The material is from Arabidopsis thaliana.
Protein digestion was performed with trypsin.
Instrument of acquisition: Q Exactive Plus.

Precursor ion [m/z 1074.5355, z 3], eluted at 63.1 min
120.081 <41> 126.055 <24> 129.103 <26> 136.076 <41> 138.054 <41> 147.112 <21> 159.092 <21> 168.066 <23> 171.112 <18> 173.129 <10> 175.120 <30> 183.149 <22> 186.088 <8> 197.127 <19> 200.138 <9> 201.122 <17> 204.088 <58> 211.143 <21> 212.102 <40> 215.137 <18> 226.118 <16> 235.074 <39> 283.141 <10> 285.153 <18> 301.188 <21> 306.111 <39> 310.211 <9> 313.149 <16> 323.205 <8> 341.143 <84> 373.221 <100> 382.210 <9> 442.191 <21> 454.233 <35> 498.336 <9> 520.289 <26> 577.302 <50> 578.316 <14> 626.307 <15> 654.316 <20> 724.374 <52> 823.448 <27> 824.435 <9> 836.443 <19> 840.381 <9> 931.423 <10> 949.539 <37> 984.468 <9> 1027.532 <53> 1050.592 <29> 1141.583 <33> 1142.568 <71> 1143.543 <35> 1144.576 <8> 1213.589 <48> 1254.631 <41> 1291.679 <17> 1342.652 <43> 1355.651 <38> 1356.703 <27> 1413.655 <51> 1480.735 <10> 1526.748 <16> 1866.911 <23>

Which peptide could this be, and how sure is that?
M[Oxidation]SAPPKSESPIITPNELAEADGFVFGFPTR [very strong, 99%]

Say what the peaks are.
Imm-F 120.081 | y1+ 175.120 | int. PI-CO 183.149 | int. IT-H2O 197.127 | int. PI 211.143 | int. PN 212.102 | int. IT 215.137 | b2+ 235.074 | b3+ 306.111 | int. TPN 313.149 | int. PPK 323.205 | int. PNE 341.143 | y3+ 373.221 | int. TPNE 442.191 | y4+ 520.289 | y5+ 577.302 | y6+ 724.374 | y7+ 823.448 | b9+ 931.423 | y18++ 984.468 | y9+ 1027.532 | y10+ 1142.568 | y11+ 1213.589 | b12+ 1254.631 | b13-CH4SO+ 1291.679 | y12+ 1342.652 | y13+ 1413.655 | y14+ 1526.748 | y17+ 1866.911

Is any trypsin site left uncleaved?
Yes; the enzyme missed 1, after K6.

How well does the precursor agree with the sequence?
The m/z calculates to 1074.5323, so the error is +3.0 ppm.

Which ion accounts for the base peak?
m/z 373.221 is assigned as y3+, that is, the last 3 residues (PTR), charge 1+.